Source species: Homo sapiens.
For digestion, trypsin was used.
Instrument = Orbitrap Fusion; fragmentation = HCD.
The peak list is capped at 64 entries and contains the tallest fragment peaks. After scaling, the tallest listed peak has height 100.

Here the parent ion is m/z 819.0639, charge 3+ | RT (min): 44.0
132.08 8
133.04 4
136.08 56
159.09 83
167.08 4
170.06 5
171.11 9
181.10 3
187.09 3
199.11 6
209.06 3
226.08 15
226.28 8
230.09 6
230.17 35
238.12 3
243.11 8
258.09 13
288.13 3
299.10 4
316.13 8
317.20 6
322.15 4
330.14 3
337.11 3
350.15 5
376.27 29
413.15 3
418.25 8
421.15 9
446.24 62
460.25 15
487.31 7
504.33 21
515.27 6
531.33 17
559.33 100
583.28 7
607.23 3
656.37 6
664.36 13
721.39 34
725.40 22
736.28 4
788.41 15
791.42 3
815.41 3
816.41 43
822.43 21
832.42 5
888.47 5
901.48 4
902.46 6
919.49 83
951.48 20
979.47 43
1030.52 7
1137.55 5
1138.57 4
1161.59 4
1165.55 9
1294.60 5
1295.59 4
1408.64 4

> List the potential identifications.
(+229.16)-SEIPC(+57.02)YWENQPTGC(+57.02)QK(+229.16)
Conf.: 0.99

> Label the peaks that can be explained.
immonium C(cam) (133.04); immonium Y (136.08); immonium W (159.09); int PT-CO (171.11); int PT-H2O (181.10); int PT (199.11); int PC(+57.02)-CO (230.09); whole tag (230.17); int NQ (243.11); int PC(+57.02) (258.09); int WE-CO (288.13); int WE (316.13); b1 (317.20); int YW-CO (322.15); int YW (350.15); y1 (376.27); a2 (418.25); int PC(+57.02)Y (421.15); b2 (446.24); y6++ (460.25); y2-NH3 (487.31); y2 (504.33); y7-H2O++ (515.27); a3 (531.33); b3 (559.33); int PC(+57.02)YW (607.23); y3 (664.36); y4 (721.39); int PC(+57.02)YWE (736.28); a5 (788.41); b5 (816.41); y5 (822.43); y6-H2O (901.48); y6-NH3 (902.46); y6 (919.49); a6 (951.48); b6 (979.47); y7-NH3 (1030.52); y8 (1161.59); b7 (1165.55); b8 (1294.60); b9 (1408.64)

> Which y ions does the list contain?
y1, y2, y3, y4, y5, y6 and y8.

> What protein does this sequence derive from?
Zinc finger CCCH domain-containing protein 11A (ZC3H11A, O75152), residues 62 to 77; it is shared, with other genes numbering 2.

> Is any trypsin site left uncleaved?
Zero.